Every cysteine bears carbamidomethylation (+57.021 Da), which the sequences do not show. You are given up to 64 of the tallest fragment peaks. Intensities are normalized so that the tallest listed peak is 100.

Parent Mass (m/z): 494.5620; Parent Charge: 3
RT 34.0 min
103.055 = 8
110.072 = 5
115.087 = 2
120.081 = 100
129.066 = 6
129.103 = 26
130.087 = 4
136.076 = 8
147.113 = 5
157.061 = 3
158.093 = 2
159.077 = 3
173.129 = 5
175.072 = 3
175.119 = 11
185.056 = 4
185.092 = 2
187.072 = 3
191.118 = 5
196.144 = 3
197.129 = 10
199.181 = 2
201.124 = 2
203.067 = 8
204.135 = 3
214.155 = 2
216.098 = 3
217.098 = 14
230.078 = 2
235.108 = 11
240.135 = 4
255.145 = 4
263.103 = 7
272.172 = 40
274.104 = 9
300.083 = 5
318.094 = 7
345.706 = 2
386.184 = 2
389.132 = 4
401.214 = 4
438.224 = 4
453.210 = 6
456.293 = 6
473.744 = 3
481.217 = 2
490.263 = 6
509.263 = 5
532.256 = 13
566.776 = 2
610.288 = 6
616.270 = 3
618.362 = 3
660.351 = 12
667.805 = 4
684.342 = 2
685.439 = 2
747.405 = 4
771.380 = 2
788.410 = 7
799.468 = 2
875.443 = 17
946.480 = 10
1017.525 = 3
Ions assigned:
175.119	y1
272.172	y2
401.214	y3
532.256	y4
660.351	y5
788.410	y6
875.443	y7
438.224	y7 2+
946.480	y8
473.744	y8 2+
1017.525	y9
509.263	y9 2+
566.776	y10 2+
610.288	y11 2+
667.805	y12 2+
263.103	b2
158.093	y1-NH3
255.145	y2-NH3
771.380	y6-NH3
235.108	a2
159.077	int AS
175.072	int DS-CO
185.056	int DS-H2O
187.072	int DA
203.067	int DS
216.098	int SQ
274.104	int SDA
300.083	int DSD-H2O
318.094	int DSD
389.132	int DSDA
120.081	imm. F
Suggested sequence: FDSDAASQKMEPR
Confidence: 0.99
Mods: none
Chemical formula: C61H96N18O23S
Calculated monoisotopic mass: 1480.6616 Da
Measured neutral mass: 1480.664 Da

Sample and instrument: The sample was taken from Homo sapiens. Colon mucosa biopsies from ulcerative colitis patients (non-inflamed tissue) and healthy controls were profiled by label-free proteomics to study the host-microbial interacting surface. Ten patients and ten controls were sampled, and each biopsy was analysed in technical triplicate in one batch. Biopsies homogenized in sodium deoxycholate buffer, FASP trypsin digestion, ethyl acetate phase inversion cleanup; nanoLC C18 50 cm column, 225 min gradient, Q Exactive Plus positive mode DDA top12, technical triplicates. Sample details: material: colon mucosa biopsy (sigmoid); clinical group: ulcerative colitis (non-inflamed tissue); method: nanoLC C18, Q Exactive Plus, positive DDA, label-free. Fragmentation mode: HCD.